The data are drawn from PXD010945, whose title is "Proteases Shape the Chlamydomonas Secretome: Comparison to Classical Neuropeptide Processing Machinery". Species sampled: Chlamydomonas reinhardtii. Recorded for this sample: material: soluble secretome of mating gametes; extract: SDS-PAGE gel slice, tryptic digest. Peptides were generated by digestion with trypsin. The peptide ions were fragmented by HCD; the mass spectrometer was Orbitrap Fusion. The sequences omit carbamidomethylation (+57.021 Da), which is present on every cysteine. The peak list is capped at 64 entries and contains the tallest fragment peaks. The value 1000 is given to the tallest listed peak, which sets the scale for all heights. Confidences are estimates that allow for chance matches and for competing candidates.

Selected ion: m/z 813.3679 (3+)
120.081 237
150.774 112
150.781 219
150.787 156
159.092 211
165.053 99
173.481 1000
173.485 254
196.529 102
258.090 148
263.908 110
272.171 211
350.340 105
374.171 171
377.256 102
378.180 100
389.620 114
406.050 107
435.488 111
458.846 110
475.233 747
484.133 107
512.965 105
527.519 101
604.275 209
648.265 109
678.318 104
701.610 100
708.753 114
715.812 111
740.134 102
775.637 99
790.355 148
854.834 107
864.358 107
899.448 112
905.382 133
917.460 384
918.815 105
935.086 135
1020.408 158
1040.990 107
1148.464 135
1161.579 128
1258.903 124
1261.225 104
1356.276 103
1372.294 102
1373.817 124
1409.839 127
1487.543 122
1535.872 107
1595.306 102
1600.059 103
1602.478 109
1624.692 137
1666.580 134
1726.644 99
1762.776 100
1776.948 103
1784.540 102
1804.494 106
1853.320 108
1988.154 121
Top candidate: YPVISIEDPFEQDDWEPCAK
Probability correct: 0.90
Modifications: only the fixed ones
Formula: C110H156N24O37S
Calculated mass: 2437.0784 Da
Mass error: +1.4 ppm
Explained intensity: 29%
Backbone bonds with an ion: 9 of 19
Measured neutral mass: 2437.082 Da
Order not fixed by the main ion series: Y1-D8, P9-F10, C18-K20
Fragment annotation:
120.081 237 = imm F
150.774 112 = ?
150.781 219 = ?
150.787 156 = ?
159.092 211 = imm W
165.053 99 = ?
173.481 1000 = ?
173.485 254 = ?
196.529 102 = ?
258.090 148 = ?
263.908 110 = ?
272.171 211 = ?
350.340 105 = ?
374.171 171 = internal PFE
377.256 102 = ?
378.180 100 = y3
389.620 114 = ?
406.050 107 = ?
435.488 111 = ?
458.846 110 = ?
475.233 747 = y4
484.133 107 = ?
512.965 105 = ?
527.519 101 = ?
604.275 209 = y5
648.265 109 = ?
678.318 104 = ?
701.610 100 = ?
708.753 114 = ?
715.812 111 = ?
740.134 102 = ?
775.637 99 = ?
790.355 148 = y6
854.834 107 = ?
864.358 107 = ?
899.448 112 = b8-H2O
905.382 133 = y7
917.460 384 = b8
918.815 105 = ?
935.086 135 = ?
1020.408 158 = y8
1040.990 107 = ?
1148.464 135 = y9
1161.579 128 = b10
1258.903 124 = ?
1261.225 104 = ?
1356.276 103 = ?
1372.294 102 = ?
1373.817 124 = ?
1409.839 127 = ?
1487.543 122 = ?
1535.872 107 = ?
1595.306 102 = ?
1600.059 103 = ?
1602.478 109 = ?
1624.692 137 = ?
1666.580 134 = ?
1726.644 99 = ?
1762.776 100 = ?
1776.948 103 = ?
1784.540 102 = ?
1804.494 106 = ?
1853.320 108 = ?
1988.154 121 = ?